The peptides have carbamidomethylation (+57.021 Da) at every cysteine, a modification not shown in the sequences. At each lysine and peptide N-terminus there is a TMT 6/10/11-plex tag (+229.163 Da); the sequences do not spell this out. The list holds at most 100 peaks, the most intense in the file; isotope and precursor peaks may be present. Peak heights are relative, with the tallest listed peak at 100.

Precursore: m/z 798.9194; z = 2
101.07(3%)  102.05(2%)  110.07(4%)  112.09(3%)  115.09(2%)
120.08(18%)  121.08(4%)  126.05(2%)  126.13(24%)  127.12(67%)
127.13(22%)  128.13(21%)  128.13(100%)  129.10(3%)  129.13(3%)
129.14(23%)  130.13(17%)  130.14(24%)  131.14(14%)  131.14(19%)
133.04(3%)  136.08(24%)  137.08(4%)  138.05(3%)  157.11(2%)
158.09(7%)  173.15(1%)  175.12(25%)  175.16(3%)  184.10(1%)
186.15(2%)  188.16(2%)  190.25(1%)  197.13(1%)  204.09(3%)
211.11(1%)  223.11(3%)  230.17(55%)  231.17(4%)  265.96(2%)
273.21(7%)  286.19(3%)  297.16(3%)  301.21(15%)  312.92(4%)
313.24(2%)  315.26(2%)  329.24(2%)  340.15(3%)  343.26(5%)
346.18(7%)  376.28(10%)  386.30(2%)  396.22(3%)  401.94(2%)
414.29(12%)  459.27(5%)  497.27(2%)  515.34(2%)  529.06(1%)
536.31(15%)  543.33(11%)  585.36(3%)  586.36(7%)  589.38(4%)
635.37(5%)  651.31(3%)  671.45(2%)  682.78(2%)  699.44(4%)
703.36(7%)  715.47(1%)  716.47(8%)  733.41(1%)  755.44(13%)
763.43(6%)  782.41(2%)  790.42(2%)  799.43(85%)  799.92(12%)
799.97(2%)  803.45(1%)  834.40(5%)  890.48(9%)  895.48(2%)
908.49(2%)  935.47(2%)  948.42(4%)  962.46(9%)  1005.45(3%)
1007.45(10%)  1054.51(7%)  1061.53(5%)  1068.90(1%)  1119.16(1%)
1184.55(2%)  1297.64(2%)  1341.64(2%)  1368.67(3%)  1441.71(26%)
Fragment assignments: [(128.13, "reporter ion"), (127.12, "reporter ion"), (230.17, "whole tag"), (130.14, "reporter ion"), (126.13, "reporter ion"), (129.14, "reporter ion"), (127.13, "reporter ion"), (128.13, "reporter ion"), (131.14, "reporter ion"), (130.13, "reporter ion"), (301.21, "b1"), (536.31, "y2"), (131.14, "reporter ion"), (414.29, "b2"), (543.33, "b3"), (376.28, "y1"), (962.46, "b6"), (273.21, "a1"), (1054.51, "y6"), (703.36, "b4"), (763.43, "y4"), (834.40, "b5"), (1061.53, "b7"), (635.37, "y3"), (231.17, "whole tag 13C"), (133.04, "imm C(cam)"), (129.13, "reporter ion"), (101.07, "imm Q"), (102.05, "imm E"), (386.30, "a2"), (515.34, "a3")]
Possible peptides: {"ALECMQVCK": "99%"}
PTMs: only the fixed ones; Chemical formula: C61[13C]8H119N15[15N]2O19S3; Monoisotopic mass: 1595.8239 Da; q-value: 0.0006; Precursor neutral mass: 1595.824 Da; Residues the ladder does not order: none

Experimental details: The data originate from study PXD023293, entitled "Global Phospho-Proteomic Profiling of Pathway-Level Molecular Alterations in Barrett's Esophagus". The biological material was derived from Homo sapiens. Sample conditions: material: esophageal biopsy; multiplexed: Barrett's esophagus, paired adjacent normal and non-Barrett's control biopsies. The digestion used trypsin. MS/MS acquired on Q Exactive HF-X. Multiply charged fragments may be listed at their singly charged m/z, since the data were charge-deconvoluted.